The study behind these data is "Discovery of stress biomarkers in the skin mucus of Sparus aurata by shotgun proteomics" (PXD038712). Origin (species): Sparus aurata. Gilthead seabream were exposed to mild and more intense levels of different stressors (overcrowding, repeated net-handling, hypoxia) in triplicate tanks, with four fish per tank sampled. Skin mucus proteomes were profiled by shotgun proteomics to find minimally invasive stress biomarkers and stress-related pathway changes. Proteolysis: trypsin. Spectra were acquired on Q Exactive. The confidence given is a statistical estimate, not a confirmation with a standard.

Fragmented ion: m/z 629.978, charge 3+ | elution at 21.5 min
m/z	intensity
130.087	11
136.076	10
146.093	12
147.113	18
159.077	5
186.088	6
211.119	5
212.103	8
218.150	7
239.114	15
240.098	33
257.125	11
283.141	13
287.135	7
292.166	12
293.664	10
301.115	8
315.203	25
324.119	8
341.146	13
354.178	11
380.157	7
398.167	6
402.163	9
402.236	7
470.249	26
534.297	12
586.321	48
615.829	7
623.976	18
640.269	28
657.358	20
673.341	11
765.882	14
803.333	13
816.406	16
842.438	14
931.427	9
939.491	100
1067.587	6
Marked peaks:
147.11: y1 +K
218.15: y2 +A
315.20: y3 +P
402.24: y4 +S
586.32: y6 +PS
293.66: y6++
657.36: y7 +A
842.44: y9 +GQ
939.49: y10 +P
470.25: y10++
1067.59: y11 +K
534.30: y11++
615.83: y12++ +Y
673.34: y13++ +D
765.88: y15++ +GQ
816.41: y16++ +T
257.13: b2 +QQ
130.09: y1-NH3
239.11: b2-H2O
240.10: b2-NH3
341.15: b3-NH3
398.17: b4-NH3
640.27: b6-H2O
803.33: b7-H2O
931.43: b8-H2O
623.98: p-H2O+++
159.08: TG internal
186.09: GQ internal
283.14: PGQ internal
287.14: QTG internal
292.17: YK internal
301.12: GQD internal
354.18: PGQA internal
402.16: TGQD internal
136.08: imm Y
What it could be:
#1 QQTGQDYKPGQAPSSPAK	0.99
Modifications: none
Elemental formula: C80H126N24O29
Calculated mass: 1886.9123 Da
Cleavages seen: 13 of 17
Protein match: Bifunctional glutamate/proline--tRNA ligase (EPRS1, A0A671YUF6)
Residues: 1032-1049
Neutral mass: 1886.912 Da
Residues whose order the peaks leave open: G4-Q5, G10-Q11, P13-S14